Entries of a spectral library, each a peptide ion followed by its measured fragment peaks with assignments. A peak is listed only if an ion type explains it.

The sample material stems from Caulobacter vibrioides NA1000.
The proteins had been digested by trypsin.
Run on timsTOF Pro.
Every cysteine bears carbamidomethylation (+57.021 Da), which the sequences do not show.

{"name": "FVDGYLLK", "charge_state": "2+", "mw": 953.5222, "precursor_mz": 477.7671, "peakList": [[219.147,102,"a2"],[221.092,21,"internal GY"],[242.185,11,"y2-H2O"],[249.160,12,"internal YL-CO"],[260.196,74,"y2"],[277.154,16,"internal YL"],[334.177,44,"a3"],[336.118,499,"internal DGY"],[362.171,57,"b3"],[373.279,99,"y3"],[447.262,14,"internal GYLL"],[449.203,220,"internal DGYL"],[536.341,31,"y4"],[582.253,10,"b5"],[593.367,191,"y5"],[690.386,22,"y6-H2O"],[691.365,11,"y6-NH3"],[708.392,1000,"y6"],[807.460,301,"y7"]]}
Conf.: 99%

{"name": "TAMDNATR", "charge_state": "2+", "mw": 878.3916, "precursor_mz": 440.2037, "peakList": [[219.078,15,"internal MD-CO"],[247.072,19,"internal MD"],[259.139,46,"y2-NH3"],[276.167,29,"y2"],[304.133,17,"b3"],[347.203,75,"y3"],[361.116,57,"internal MDN"],[443.239,15,"y4-H2O"],[444.217,54,"y4-NH3"],[461.245,520,"y4"],[559.250,96,"y5-NH3"],[576.274,502,"y5"],[689.300,60,"y6-H2O"],[707.315,1000,"y6"],[778.347,241,"y7"]]}
Conf.: 99%

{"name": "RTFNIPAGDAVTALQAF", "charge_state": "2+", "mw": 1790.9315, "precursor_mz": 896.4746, "peakList": [[242.150,118,"internal LQ"],[313.187,188,"internal ALQ"],[341.148,43,"internal PAGD"],[347.171,99,"y3-H2O"],[365.182,180,"y3"],[414.236,150,"internal TALQ"],[478.268,76,"y4"],[511.250,79,"internal PAGDAV"],[519.271,51,"b4"],[522.268,132,"b10^2"],[571.797,154,"b11^2"],[613.322,346,"b12-H2O^2"],[622.326,178,"b12^2"],[632.351,796,"b5"],[657.850,156,"b13^2"],[714.384,368,"b14^2"],[749.427,112,"y7"],[857.465,58,"b8"],[887.466,40,"precursor-H2O^2"],[972.502,187,"b9"],[1043.535,192,"b10"],[1142.598,283,"b11"],[1143.607,315,"b11 iso1"],[1160.598,91,"y12"],[1243.655,375,"b12"],[1296.675,1000,"b13-H2O"],[1314.690,439,"b13"],[1427.763,628,"b14"],[1555.828,121,"b15"],[1598.880,186,"a16"],[1626.872,479,"b16"]]}
Conf.: 99%

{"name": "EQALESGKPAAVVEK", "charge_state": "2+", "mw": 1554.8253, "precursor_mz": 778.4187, "peakList": [[240.099,12,"b2-H2O"],[276.154,14,"y2"],[311.135,30,"b3-H2O"],[329.145,33,"b3"],[339.202,11,"internal PAAV"],[375.224,17,"y3"],[414.234,10,"a4"],[442.229,22,"b4"],[474.294,13,"y4"],[553.261,16,"b5-H2O"],[571.272,24,"b5"],[614.348,16,"y12^2"],[713.421,66,"y7"],[713.898,10,"y14^2"],[841.511,11,"y8"],[843.421,12,"b8"],[898.537,23,"y9"],[985.569,47,"y10"],[1114.613,40,"y11"],[1163.600,11,"b12-H2O"],[1181.619,12,"b12"],[1227.691,17,"y12"],[1298.732,64,"y13"],[1409.740,13,"b14"],[1555.836,1000,"precursor"]]}
Conf.: 99%

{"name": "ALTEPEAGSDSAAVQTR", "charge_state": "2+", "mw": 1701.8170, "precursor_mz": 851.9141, "peakList": [[201.087,17,"internal EA"],[231.098,42,"internal TE"],[259.139,21,"y2-NH3"],[268.164,16,"b3-H2O"],[276.163,30,"y2"],[286.176,37,"b3"],[387.221,53,"a4"],[397.208,141,"b4-H2O"],[404.223,113,"y3"],[415.220,50,"b4"],[503.294,20,"y4"],[574.331,88,"y5"],[712.352,142,"b7"],[732.393,126,"y7"],[759.859,63,"y15^2"],[838.386,15,"b9-H2O"],[847.426,35,"y8"],[934.463,21,"y9"],[991.482,119,"y10"],[1062.507,73,"y11"],[1129.505,16,"b12"],[1191.578,36,"y12"],[1288.615,1000,"y13"],[1702.825,364,"precursor"]]}
Conf.: 99%